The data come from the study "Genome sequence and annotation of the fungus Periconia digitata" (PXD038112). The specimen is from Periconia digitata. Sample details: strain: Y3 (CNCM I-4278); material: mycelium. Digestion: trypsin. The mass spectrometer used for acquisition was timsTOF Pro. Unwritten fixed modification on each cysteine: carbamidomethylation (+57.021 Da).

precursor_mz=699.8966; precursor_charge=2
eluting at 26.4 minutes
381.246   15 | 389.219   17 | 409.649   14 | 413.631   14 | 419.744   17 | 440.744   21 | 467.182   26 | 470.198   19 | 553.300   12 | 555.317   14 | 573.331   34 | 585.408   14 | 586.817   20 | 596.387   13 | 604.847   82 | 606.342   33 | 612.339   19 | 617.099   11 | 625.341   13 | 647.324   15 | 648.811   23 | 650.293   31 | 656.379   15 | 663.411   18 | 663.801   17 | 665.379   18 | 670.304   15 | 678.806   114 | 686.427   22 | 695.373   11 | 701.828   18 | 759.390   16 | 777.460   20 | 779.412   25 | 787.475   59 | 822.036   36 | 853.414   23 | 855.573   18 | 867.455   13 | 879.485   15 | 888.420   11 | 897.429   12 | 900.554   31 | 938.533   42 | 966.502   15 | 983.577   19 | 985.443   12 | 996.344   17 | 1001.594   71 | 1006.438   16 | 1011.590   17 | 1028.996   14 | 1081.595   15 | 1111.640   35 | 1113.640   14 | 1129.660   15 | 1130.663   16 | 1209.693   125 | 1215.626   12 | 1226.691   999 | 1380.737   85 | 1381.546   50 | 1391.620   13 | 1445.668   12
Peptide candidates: {"ATPQTLTIALQNK": 0.99}
Precursor mass error: -6.6 ppm
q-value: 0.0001
Species: Periconia digitata
Neutral mass: 1397.779 Da
Residues whose order the peaks leave open: A1-T2, A9-L10, Q11-K13
Fragment ions: 389.219 [y3] | 573.331 [y5] | 604.847 [y11-H2O++] | 612.339 [b6] | 686.427 [y6] | 695.373 [b7-H2O] | 787.475 [y7] | 879.485 [b9-H2O] | 900.554 [y8] | 983.577 [y9-H2O] | 1001.594 [y9] | 1111.640 [y10-H2O] | 1129.660 [y10] | 1130.663 [y10 13C] | 1209.693 [y11-NH3] | 1226.691 [y11]